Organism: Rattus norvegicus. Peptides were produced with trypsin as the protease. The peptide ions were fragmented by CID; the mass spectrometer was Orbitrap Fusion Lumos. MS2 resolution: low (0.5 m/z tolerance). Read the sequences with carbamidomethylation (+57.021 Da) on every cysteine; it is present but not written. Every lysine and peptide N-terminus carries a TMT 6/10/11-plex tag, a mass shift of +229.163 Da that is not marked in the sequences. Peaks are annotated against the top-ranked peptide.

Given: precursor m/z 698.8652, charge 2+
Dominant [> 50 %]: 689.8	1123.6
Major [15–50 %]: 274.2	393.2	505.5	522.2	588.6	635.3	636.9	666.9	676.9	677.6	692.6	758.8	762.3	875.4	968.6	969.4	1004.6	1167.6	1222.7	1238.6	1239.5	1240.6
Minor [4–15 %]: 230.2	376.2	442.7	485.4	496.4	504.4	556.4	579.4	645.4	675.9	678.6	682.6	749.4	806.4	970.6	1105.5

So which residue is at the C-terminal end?
Arginine (R).

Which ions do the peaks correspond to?
274.2 [y(2)+ +VR]; 762.3 [y(8)+]; 875.4 [y(9)+ +I]; 1004.6 [y(10)+ +E]; 393.2 [b(1)+ +Y]; 522.2 [b(2)+ +E]; 635.3 [b(3)+ +I]; 749.4 [b(5)+ +GG]; 806.4 [b(6)+ +G]; 1123.6 [b(9)+ +TSE]; 1222.7 [b(10)+ +V]; 504.4 [b(2)-H2O+]; 1105.5 [b(9)-H2O+]; 689.8 [precursor-H2O++]

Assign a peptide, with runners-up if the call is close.
1. YEIGGGTSEVR [0.99]

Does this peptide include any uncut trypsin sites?
None.

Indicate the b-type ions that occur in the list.
b1, b2, b3, b5, b6, b9 and b10.

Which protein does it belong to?
Isovaleryl-CoA dehydrogenase, mitochondrial (Ivd, P12007), residues 401 to 411.

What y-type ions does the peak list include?
y2, y8, y9 and y10.